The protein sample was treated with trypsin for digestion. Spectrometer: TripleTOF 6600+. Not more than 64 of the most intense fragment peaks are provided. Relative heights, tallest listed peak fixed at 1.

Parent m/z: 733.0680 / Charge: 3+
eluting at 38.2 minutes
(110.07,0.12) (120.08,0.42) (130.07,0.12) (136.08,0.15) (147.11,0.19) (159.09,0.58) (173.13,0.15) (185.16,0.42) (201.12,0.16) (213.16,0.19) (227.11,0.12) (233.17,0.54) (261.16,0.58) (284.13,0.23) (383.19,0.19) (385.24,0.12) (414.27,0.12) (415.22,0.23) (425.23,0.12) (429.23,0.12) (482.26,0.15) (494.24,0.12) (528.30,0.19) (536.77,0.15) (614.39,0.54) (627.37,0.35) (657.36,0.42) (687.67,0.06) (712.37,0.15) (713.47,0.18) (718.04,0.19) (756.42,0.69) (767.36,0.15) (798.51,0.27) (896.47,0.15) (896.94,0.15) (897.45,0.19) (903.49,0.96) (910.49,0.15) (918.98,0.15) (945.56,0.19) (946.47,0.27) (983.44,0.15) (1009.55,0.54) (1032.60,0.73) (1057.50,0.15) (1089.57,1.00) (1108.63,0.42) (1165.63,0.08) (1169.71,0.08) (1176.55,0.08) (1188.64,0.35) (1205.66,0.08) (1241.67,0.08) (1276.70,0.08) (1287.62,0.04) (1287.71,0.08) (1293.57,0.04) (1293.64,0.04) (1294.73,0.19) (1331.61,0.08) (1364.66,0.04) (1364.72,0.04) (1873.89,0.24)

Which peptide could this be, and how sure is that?
LVSDLVGPEVVWFVNEPAVK [99%]

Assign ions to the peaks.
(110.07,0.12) [?] (120.08,0.42) [immonium F] (130.07,0.12) [?] (136.08,0.15) [?] (147.11,0.19) [y1] (159.09,0.58) [immonium W] (173.13,0.15) [?] (185.16,0.42) [a2] (201.12,0.16) [?] (213.16,0.19) [b2] (227.11,0.12) [?] (233.17,0.54) [?] (261.16,0.58) [?] (284.13,0.23) [GPE internal] (383.19,0.19) [VGPE internal] (385.24,0.12) [?] (414.27,0.12) [y4] (415.22,0.23) [b4] (425.23,0.12) [?] (429.23,0.12) [?] (482.26,0.15) [?] (494.24,0.12) [?] (528.30,0.19) [b5] (536.77,0.15) [y9-NH3 2+] (614.39,0.54) [?] (627.37,0.35) [b6] (657.36,0.42) [y6] (687.67,0.06) [?] (712.37,0.15) [?] (713.47,0.18) [?] (718.04,0.19) [?] (756.42,0.69) [y7] (767.36,0.15) [?] (798.51,0.27) [?] (896.47,0.15) [?] (896.94,0.15) [?] (897.45,0.19) [?] (903.49,0.96) [y8] (910.49,0.15) [b9] (918.98,0.15) [?] (945.56,0.19) [?] (946.47,0.27) [?] (983.44,0.15) [?] (1009.55,0.54) [b10] (1032.60,0.73) [?] (1057.50,0.15) [?] (1089.57,1.00) [y9] (1108.63,0.42) [b11] (1165.63,0.08) [?] (1169.71,0.08) [?] (1176.55,0.08) [?] (1188.64,0.35) [y10] (1205.66,0.08) [?] (1241.67,0.08) [?] (1276.70,0.08) [b12-H2O] (1287.62,0.04) [?] (1287.71,0.08) [y11] (1293.57,0.04) [?] (1293.64,0.04) [?] (1294.73,0.19) [?] (1331.61,0.08) [?] (1364.66,0.04) [?] (1364.72,0.04) [?] (1873.89,0.24) [?]